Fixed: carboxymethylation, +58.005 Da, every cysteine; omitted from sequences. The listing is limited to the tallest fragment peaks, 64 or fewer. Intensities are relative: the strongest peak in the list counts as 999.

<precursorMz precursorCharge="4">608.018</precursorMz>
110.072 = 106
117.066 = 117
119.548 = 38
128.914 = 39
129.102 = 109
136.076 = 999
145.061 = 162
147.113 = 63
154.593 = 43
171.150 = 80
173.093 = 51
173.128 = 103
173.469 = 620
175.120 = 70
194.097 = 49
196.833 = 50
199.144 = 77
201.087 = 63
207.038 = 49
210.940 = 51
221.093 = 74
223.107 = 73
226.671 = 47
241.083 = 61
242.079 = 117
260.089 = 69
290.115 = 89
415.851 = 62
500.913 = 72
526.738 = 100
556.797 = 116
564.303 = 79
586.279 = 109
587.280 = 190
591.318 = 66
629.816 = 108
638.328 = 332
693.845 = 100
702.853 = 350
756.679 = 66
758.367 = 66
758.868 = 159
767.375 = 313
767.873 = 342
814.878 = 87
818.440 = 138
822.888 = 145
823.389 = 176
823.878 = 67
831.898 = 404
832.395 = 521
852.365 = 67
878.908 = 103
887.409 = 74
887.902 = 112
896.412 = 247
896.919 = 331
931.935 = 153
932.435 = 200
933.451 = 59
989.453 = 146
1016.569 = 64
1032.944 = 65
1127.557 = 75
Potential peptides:
- GSYGSDAEEEEYRQQLSEHSK (confidence 99%)
Mods: none | Elemental formula: C100H149N29O42 | Share of listed intensity explained: 71% | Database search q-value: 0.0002 | Protein: Tight junction protein 2 (TJP2, Q9UDY2) | Position in protein: 1155-1175 | Observed mass: 2428.043 Da | Residues the ladder does not order: G1-S2, Y3-G4, R13-L16, S17-S20
Annotated peaks: 110.072 imm H, 117.066 a2, 129.102 y1-H2O, 136.076 imm Y, 145.061 b2, 147.113 y1, 173.093 int. AE-CO, 201.087 int. AE, 221.093 int. YG, 242.079 int. GSD-H2O, 260.089 int. GSD, 290.115 b3-H2O, 556.797 y9^2, 587.280 y5, 629.816 y10-NH3^2, 638.328 y10^2, 693.845 y11-H2O^2, 702.853 y11^2, 758.367 y12-H2O^2, 758.868 y12-NH3^2, 767.375 y12^2, 767.873 y12^2 iso1, 822.888 y13-H2O^2, 823.389 y13-NH3^2, 831.898 y13^2, 832.395 y13^2 iso1, 887.409 y14-H2O^2, 887.902 y14-NH3^2, 896.412 y14^2, 896.919 y14^2 iso1, 931.935 y15^2, 932.435 y15^2 iso1, 989.453 y16^2, 1032.944 y17^2

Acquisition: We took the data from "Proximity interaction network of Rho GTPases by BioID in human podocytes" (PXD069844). The sample derives from Homo sapiens. Recorded for this sample: material: immortalized podocytes, streptavidin pulldown; treatment: BioID bait Rac1; genotype: nucleotide-free mutant. Digestion of the proteins employed trypsin. The experiment used Orbitrap Fusion as its mass spectrometer.